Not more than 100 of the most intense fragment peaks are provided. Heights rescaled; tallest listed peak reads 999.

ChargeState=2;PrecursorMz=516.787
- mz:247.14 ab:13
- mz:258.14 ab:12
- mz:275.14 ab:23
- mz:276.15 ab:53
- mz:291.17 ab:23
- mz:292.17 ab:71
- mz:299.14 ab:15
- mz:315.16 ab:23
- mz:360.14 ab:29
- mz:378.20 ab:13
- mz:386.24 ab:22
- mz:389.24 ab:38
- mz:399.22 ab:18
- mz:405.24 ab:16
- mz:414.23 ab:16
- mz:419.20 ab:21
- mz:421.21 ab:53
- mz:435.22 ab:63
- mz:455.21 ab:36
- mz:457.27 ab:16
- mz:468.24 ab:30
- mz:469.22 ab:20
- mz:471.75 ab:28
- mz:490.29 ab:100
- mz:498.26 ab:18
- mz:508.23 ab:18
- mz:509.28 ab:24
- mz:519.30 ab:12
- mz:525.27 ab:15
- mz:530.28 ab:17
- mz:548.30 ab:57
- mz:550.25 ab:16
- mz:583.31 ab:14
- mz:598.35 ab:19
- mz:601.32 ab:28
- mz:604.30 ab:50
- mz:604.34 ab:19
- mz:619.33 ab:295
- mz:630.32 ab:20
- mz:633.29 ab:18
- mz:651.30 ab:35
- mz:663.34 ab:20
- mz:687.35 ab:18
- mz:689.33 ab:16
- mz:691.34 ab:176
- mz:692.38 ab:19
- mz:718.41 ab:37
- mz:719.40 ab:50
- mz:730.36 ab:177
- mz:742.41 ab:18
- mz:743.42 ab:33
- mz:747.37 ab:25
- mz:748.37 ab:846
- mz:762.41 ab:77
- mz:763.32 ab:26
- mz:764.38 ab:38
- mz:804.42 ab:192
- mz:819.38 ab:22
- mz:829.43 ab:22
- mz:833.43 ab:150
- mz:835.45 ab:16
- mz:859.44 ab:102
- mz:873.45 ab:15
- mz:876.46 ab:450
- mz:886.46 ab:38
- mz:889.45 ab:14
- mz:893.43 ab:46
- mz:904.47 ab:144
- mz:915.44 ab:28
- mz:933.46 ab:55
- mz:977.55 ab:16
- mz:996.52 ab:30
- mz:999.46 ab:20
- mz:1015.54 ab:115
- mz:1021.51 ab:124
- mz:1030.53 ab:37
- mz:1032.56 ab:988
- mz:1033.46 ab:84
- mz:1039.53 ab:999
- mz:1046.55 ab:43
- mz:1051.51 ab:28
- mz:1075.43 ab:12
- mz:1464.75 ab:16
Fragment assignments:
| m/z | ion |
|---|---|
| 291.17 | y3 +SGK |
| 378.20 | y4 +S |
| 435.22 | y5 +G |
| 548.30 | y6 +L |
| 619.33 | y7 +A |
| 718.41 | y8 +V |
| 833.43 | y9 +D |
| 904.47 | y10 +A |
| 315.16 | b3 +KAD |
| 414.23 | b4 +V |
| 598.35 | b6 +AL |
| 742.41 | b8 +GS |
| 829.43 | b9 +S |
| 886.46 | b10 +G |
| 468.24 | b5-NH3 |
| 386.24 | a4 |
| 1032.56 | precursor |
Best hit: KADVALGSSGK (probable, 90%)
Elemental formula: C43H77N13O16
Explained intensity: 29%
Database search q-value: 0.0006
Neutral mass: 1031.559 Da
Residues the ladder does not order: none

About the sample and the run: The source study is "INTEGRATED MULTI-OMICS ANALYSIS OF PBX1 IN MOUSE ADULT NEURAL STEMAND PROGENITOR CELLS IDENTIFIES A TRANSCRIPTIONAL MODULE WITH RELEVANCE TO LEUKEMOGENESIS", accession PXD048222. The material is from Mus musculus. Digested with trypsin. Instrument used: timsTOF Pro 2. Fragments with a clear isotope pattern were recalculated as singly charged ions.